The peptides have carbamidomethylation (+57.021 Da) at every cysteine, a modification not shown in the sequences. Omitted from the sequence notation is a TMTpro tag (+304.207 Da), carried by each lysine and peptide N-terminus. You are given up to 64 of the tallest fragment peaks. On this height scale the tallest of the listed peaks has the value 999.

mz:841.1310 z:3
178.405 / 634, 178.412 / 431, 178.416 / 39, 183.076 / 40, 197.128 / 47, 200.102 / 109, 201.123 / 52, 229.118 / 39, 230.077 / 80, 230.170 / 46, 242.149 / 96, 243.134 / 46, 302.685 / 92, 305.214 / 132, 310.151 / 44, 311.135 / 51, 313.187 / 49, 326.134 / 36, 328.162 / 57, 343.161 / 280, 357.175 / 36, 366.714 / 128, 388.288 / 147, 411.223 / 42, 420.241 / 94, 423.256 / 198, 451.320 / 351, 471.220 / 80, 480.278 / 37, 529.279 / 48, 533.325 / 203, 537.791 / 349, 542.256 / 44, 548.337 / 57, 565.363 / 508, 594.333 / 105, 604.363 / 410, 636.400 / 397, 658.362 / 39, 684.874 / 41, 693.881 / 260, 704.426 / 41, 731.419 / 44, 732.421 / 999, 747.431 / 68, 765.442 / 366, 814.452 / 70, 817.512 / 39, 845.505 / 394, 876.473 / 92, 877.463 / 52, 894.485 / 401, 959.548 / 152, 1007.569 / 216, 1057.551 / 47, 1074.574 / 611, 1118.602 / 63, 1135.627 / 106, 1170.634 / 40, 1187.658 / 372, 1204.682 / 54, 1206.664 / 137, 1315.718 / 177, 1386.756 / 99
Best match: DLAQINDLQAQLEEANK
ID confidence: 99%
Alternative assignments: none in contention
Modifications: only the fixed ones; Chemical formula: C96[13C]14H183N25[15N]4O37; Theoretical neutral mass: 2520.3681 Da; Explained intensity: 71%; Cleavages seen: 16 of 16; From protein: Unconventional myosin-XVIIIa (MYO18A, Q92614); Protein's organism: Homo sapiens; Neutral mass: 2520.371 Da; Order not fixed by the main ion series: none
Interpreted peaks: {"732.421": "b4", "1074.574": "b7", "565.363": "y2", "604.363": "b3", "894.485": "y5", "636.400": "y3", "845.505": "b5", "1187.658": "b8", "765.442": "y4", "451.320": "y1", "343.161": "IND internal", "1007.569": "y6", "533.325": "b2", "1315.718": "b9", "959.548": "b6", "1206.664": "y8", "305.214": "intact tag", "200.102": "AQ internal", "1135.627": "y7", "1386.756": "b10", "242.149": "QI internal", "420.241": "b1", "876.473": "y5-H2O", "230.077": "ND internal", "471.220": "QIND internal", "747.431": "y4-H2O", "1118.602": "y7-NH3", "328.162": "QAQ internal", "548.337": "y2-NH3", "877.463": "y5-NH3", "201.123": "DL-CO internal", "313.187": "LAQ internal", "1057.551": "b7-NH3", "243.134": "LE internal", "704.426": "a4", "1170.634": "b8-NH3", "817.512": "a5", "229.118": "DL internal", "357.175": "DLQ internal"}

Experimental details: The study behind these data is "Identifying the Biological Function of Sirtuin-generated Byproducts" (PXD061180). Sample: Homo sapiens. Sample conditions: strain: HCT116; material: cell lysate; extract: soluble fraction after 48-58 °C heat gradient; multiplexed treatments: water control, O-acetyl-ADP-ribose, ADP-ribose, nicotinamide, NAD, AMP (1 mM each). Protease: trypsin. Instrument: Orbitrap Fusion Lumos; fragmentation: HCD.